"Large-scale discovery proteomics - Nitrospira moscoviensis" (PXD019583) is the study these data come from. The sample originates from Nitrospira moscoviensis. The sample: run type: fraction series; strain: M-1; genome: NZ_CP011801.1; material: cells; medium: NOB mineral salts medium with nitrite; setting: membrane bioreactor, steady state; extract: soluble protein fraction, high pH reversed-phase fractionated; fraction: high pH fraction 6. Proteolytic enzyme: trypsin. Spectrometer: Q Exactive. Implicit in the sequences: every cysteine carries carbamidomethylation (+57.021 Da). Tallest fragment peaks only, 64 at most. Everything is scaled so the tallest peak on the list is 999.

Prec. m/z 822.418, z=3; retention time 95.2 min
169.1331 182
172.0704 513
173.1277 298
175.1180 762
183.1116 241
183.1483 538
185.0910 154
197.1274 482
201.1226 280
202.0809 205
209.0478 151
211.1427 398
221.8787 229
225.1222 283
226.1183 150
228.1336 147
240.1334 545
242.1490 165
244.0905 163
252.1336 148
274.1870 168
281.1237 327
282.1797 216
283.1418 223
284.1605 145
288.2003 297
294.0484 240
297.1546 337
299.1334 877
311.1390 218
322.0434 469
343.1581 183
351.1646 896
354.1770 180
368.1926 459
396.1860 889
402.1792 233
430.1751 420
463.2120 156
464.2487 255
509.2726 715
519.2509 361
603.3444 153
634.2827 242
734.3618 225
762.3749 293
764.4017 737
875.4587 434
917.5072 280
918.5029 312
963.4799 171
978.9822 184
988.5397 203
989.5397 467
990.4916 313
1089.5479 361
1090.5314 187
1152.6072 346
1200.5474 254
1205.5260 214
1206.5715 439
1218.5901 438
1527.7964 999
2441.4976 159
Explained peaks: y1 +R (175.1180); y4 +NTE (519.2509); y5 +D (634.2827); y6 +K (762.3749); y7 +L (875.4587); y8 +D (990.4916); y9 +V (1089.5479); y10 +E (1218.5901); y13 +PVI (1527.7964); y13 2+ (764.4017); y17 2+ (978.9822); b2 +(pyro)-QL (225.1222); b4 +GN (396.1860); b5 +L (509.2726); a2 (197.1274); a4 (368.1926); int. PSN-H2O (281.1237); int. PSN (299.1334); int. PSNM (430.1751)
Suggested sequence: (pyro)-QLGNLPSNMPVIEVDLKDNTER (prob. 0.90)
Modifications: cyclisation to pyroglutamate on the N-terminus; Formula: C105H173N29O37S; Theoretical neutral mass: 2464.2268 Da; Explained intensity: 44%; Bonds covered: 12 of 21; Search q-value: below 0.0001; Species: Nitrospira moscoviensis; Precursor neutral mass: 2464.232 Da; Residues whose order the peaks leave open: Q1-L2, G3-N4, P6-M9, P10-I12, N19-E21